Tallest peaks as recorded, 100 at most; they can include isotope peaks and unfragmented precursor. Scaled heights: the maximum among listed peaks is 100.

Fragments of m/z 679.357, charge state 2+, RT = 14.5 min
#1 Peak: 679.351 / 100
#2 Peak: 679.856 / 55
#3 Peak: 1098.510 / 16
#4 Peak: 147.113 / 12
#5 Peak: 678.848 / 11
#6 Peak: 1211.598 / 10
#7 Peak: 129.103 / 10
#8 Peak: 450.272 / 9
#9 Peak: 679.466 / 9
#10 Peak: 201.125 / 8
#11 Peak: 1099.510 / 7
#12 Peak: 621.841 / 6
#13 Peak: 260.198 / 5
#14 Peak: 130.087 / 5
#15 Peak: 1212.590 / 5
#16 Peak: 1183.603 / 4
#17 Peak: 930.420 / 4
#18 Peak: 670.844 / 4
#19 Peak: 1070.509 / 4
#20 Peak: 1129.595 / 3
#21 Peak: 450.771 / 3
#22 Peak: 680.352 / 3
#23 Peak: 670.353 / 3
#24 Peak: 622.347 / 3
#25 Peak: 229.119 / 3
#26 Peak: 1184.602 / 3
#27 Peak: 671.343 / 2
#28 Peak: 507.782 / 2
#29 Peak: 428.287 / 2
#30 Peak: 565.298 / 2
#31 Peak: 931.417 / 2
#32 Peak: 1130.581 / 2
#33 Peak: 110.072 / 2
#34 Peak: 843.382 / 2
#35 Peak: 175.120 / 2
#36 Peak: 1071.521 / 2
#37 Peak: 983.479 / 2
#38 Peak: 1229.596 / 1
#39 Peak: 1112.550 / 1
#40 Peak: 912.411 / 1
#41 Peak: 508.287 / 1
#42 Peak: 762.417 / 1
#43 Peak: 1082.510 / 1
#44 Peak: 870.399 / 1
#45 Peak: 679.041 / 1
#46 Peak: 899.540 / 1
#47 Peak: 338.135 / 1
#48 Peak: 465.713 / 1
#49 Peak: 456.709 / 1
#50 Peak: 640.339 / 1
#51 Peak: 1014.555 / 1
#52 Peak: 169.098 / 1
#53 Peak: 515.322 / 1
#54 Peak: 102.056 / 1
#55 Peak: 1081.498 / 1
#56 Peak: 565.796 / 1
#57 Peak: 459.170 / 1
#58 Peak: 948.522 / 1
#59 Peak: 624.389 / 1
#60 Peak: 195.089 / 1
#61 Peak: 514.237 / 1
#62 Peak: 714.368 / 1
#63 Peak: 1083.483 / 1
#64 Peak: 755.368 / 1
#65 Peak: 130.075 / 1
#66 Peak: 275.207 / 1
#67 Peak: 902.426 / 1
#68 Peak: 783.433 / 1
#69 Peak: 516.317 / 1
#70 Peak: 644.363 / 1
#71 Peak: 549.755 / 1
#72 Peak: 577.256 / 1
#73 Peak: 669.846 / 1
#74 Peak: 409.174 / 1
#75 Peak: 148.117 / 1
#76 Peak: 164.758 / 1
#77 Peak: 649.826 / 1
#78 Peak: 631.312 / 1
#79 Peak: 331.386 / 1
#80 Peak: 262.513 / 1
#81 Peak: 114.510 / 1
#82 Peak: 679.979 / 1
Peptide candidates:
1. DIDDVRESPALK, 99%
Mods: none | Calculated mass: 1356.6885 Da | Intensity explained: 87% | Stretches of unproven order: V5-R6
Ions assigned: 102.056: imm. E; 129.103: y1-H2O; 130.087: y1-NH3; 147.113: y1; 148.117: y1 isotope; 169.098: int PA; 201.125: a2; 229.119: b2; 260.198: y2; 428.287: y4; 450.272: y8++; 450.771: y8++ isotope; 456.709: b8-H2O++; 459.170: b4; 465.713: b8++; 507.782: y9++; 508.287: y9++ isotope; 514.237: b9++; 515.322: y5; 549.755: b10++; 565.298: y10++; 565.796: y10++ isotope; 621.841: y11++; 622.347: y11++ isotope; 644.363: y6; 670.353: precursor-H2O++; 670.844: precursor-NH3++; 671.343: precursor-NH3++ isotope; 679.351: precursor++; 679.856: precursor++ isotope; 680.352: precursor++ 2nd isotope; 783.433: y7-NH3; 843.382: b7; 899.540: y8; 902.426: a8; 912.411: b8-H2O; 930.420: b8; 931.417: b8 isotope; 1014.555: y9; 1070.509: a10; 1071.521: a10 isotope; 1081.498: b10-NH3; 1098.510: b10; 1099.510: b10 isotope; 1112.550: y10-NH3; 1129.595: y10; 1183.603: a11; 1184.602: a11 isotope; 1211.598: b11; 1212.590: b11 isotope

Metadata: Species sampled: Acididesulfobacillus acetoxydans. Sample conditions: strain: DSM 29876; material: cells; medium: anoxic basal medium with glycerol and yeast extract; time: mid-exponential phase; treatment: nitrate as electron acceptor (20 mM nitrate). Peptides were produced with trypsin as the protease. Spectra were acquired by HCD fragmentation; the instrument was Orbitrap Exploris 480.